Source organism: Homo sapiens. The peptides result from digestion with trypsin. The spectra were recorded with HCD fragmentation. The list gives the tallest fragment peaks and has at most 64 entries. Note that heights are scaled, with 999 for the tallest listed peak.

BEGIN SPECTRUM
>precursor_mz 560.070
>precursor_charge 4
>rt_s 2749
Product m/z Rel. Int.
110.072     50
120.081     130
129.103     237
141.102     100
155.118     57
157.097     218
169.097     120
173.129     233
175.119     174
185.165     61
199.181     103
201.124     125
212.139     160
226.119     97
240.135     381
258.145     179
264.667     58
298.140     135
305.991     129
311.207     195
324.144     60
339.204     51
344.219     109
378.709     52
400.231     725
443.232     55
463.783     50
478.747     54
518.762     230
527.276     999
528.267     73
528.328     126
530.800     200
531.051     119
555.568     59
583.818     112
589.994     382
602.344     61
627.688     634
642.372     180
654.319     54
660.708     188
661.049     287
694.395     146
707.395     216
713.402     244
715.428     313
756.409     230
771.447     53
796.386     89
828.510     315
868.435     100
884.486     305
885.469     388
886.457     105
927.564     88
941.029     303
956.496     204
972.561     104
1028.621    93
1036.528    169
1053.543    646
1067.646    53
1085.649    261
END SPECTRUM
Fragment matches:
120.081 Imm-F
129.103 a2
141.102 int PA-CO
157.097 b2
169.097 int PA
173.129 int TV-CO
175.119 y1
201.124 int TV
226.119 int PQ
240.135 b3-H2O
258.145 b3
264.667 y4²⁺
298.140 int PAE
339.204 b4-H2O
378.709 y6²⁺
400.231 y3
443.232 y7²⁺
478.747 y8²⁺
518.762 y9-NH3²⁺
527.276 y9²⁺
528.328 y4
555.568 precursor-H2O⁴⁺
583.818 y10²⁺
589.994 y15³⁺
627.688 y16³⁺
642.372 y5
654.319 int PAENNK
660.708 y17³⁺
661.049 y17³⁺ isotope
694.395 y18³⁺
713.402 y19³⁺
756.409 y6
868.435 y7-NH3
884.486 y15²⁺
941.029 y16²⁺
956.496 y8
1036.528 y9-NH3
1053.543 y9
Leading candidate: VGTVLGQRFLLPAENNKPQR, 99%
PTMs: none
Matched intensity: 71%
Bond coverage: 14 of 19
Organism: Homo sapiens
Order not shown by the fragments: G6-L10, P18-Q19